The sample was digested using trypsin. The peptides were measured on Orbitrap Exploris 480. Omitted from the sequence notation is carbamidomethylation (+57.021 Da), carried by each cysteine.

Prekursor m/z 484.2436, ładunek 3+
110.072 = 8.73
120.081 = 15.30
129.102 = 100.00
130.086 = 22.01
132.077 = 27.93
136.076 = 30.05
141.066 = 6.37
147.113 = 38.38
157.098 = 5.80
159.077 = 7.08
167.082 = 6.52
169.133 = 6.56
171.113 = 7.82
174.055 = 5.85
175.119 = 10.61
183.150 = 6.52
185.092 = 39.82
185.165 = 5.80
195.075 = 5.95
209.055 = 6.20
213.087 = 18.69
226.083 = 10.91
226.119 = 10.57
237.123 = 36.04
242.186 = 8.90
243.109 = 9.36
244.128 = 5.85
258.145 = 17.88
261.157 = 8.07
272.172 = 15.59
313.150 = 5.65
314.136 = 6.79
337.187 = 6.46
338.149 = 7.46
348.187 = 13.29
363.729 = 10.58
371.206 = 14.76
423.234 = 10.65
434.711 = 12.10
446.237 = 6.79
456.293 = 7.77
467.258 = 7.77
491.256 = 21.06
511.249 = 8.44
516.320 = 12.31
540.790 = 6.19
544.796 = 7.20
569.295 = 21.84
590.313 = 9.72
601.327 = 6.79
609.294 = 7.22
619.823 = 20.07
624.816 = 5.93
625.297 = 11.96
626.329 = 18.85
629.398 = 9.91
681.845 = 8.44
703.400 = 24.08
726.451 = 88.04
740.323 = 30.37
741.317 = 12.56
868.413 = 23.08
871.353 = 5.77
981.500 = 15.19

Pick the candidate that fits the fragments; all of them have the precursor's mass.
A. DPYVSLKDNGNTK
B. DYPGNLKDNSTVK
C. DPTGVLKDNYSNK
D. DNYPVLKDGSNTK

Choice C (DPTGVLKDNYSNK).

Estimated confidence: very high
Annotated peaks:
129.102	y1-H2O
130.086	y1-NH3
136.076	Y immonium
147.113	y1
185.092	a2
195.075	b2-H2O
213.087	b2
244.128	y2-NH3
258.145	int. TGV
261.157	y2
313.150	y5^2+
314.136	b3
348.187	y3
434.711	y7^2+
491.256	y8^2+
511.249	y4
540.790	y9^2+
569.295	y10^2+
619.823	y11^2+
625.297	y5
740.323	y6
868.413	y7
981.500	y8